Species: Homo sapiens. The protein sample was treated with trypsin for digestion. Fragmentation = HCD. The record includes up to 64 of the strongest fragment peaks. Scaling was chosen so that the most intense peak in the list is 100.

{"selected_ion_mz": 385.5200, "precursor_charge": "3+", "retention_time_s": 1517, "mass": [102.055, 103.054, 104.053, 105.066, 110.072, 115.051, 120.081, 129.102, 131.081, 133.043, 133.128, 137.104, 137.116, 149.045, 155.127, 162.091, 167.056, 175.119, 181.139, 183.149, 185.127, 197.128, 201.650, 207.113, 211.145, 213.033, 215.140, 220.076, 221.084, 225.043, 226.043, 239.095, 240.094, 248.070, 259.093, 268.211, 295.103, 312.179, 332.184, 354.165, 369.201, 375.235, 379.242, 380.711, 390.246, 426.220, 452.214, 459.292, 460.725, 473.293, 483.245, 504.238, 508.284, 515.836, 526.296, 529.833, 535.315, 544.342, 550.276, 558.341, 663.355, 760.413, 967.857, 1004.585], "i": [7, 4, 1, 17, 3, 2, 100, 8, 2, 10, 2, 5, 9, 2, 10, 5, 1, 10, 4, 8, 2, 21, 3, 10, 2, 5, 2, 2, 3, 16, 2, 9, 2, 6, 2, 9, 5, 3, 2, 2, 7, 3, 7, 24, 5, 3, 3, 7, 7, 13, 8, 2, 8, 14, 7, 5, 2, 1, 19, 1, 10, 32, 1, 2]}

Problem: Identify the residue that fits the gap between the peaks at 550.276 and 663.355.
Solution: Subtraction gives 113.079, which matches the residue mass of leucine or isoleucine (L/I) (113.084).

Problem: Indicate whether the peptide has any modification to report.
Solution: Yes, this peptide carries carbamidomethylation on C3 and carbamidomethylation on C6.

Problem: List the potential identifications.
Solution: FSC(cam)PLC(cam)SKR (99%)

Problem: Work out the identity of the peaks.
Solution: 175.119 [y1], 390.246 [y3], 550.276 [y4], 663.355 [y5], 332.184 [y5(2+)], 760.413 [y6], 380.711 [y6(2+)], 460.725 [y7(2+)], 504.238 [y8(2+)], 452.214 [y7-17(2+)], 207.113 [a2], 183.149 [PL-28 internal], 211.145 [PL internal], 220.076 [SC(cam)-28 internal], 248.070 [SC(cam) internal], 120.081 [imm. F], 133.043 [imm. C(cam)]

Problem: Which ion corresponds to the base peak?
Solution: It is imm. F at m/z 120.081: the immonium ion of phenylalanine.